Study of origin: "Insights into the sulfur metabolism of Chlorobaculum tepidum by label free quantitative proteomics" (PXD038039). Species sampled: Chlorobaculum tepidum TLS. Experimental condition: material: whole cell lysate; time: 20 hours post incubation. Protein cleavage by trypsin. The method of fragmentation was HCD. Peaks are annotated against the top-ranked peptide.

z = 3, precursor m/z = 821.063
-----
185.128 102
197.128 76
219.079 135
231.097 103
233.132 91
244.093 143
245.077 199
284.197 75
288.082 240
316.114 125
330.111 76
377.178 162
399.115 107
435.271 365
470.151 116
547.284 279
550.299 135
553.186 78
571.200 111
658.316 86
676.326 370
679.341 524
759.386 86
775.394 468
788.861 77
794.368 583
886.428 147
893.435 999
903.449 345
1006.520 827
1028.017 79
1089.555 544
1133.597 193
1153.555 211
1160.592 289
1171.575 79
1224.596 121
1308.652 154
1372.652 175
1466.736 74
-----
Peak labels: y3 +SDR = 377.18, y5 +AV = 547.28, y6 +E = 676.33, y7 +V = 775.39, y8 +Q = 903.45, b3 +GAD = 244.09, b7 = 759.39, b11 = 1171.58, b13^2+ +GS = 658.32, b14 +G = 1372.65, b17^2+ +WQV = 893.44, y8-NH3 = 886.43, y15-H2O^2+ = 794.37, b11-H2O = 1153.56, b14-CH4SO = 1308.65
Match: GADVM(ox)LRPLSDGSGWQVEAVSDR (90%)
PTMs: oxidation on M5 | Formula: C103H165N31O37S | Calculated mass: 2460.1703 Da | Bonds covered: 10 of 22 | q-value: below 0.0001 | Protein: Hydrogenase/sulfur reductase, beta subunit (hydB-2, Q8KD08) | Taxon: Chlorobaculum tepidum | Measured neutral mass: 2460.167 Da
Likely co-fragmented peptide: GDDEAM(ox)IVDEDFLR (2+), giving b3 = 288.08, y3 = 435.27, y4 = 550.30, y5 = 679.34, y8 = 1006.52, y10 = 1224.60